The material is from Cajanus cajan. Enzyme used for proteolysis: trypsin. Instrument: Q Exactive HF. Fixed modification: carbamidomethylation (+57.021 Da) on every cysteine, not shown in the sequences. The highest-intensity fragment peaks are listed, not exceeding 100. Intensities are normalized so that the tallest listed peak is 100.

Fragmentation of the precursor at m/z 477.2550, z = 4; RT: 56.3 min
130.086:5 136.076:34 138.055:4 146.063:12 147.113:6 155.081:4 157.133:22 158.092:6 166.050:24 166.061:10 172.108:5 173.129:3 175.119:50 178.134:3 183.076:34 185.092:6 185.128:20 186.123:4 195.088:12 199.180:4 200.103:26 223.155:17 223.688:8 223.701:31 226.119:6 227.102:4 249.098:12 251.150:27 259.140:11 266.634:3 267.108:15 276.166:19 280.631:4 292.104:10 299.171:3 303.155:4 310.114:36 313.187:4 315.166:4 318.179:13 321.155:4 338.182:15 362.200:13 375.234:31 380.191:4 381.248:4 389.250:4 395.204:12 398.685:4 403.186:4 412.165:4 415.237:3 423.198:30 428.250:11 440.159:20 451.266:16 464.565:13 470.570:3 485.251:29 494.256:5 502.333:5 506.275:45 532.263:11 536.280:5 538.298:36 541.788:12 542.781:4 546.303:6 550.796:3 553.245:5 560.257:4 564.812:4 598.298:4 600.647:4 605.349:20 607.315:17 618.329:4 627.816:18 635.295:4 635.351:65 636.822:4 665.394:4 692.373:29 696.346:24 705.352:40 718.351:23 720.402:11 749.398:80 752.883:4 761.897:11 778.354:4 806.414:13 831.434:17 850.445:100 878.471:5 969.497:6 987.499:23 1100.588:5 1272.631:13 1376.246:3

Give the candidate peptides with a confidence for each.
AQALIHGDLHTGSVMVTR, 99%

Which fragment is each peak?
157.133 = int AL-CO, 158.092 = y1-NH3, 172.108 = a2, 175.119 = y1, 183.076 = b2-NH3, 185.128 = int AL, 195.088 = int HG, 200.103 = b2, 223.155 = int IH-CO, 251.150 = int IH, 259.140 = y2-NH3, 276.166 = y2, 310.114 = int HGD, 313.187 = int QAL, 338.182 = y6-NH3^2+, 375.234 = y3, 423.198 = int IHGD, 470.570 = y13^3+, 485.251 = y9-H2O^2+, 494.256 = y9^2+, 506.275 = y4, 541.788 = y10-H2O^2+, 550.796 = y10^2+, 605.349 = y5, 627.816 = y12-H2O^2+, 636.822 = y12^2+, 692.373 = y6, 696.346 = y13-H2O^2+, 705.352 = y13^2+, 749.398 = y7, 752.883 = y14-H2O^2+, 761.897 = y14^2+, 806.414 = b8, 850.445 = y8, 969.497 = y9-H2O, 987.499 = y9, 1100.588 = y10, 1272.631 = y12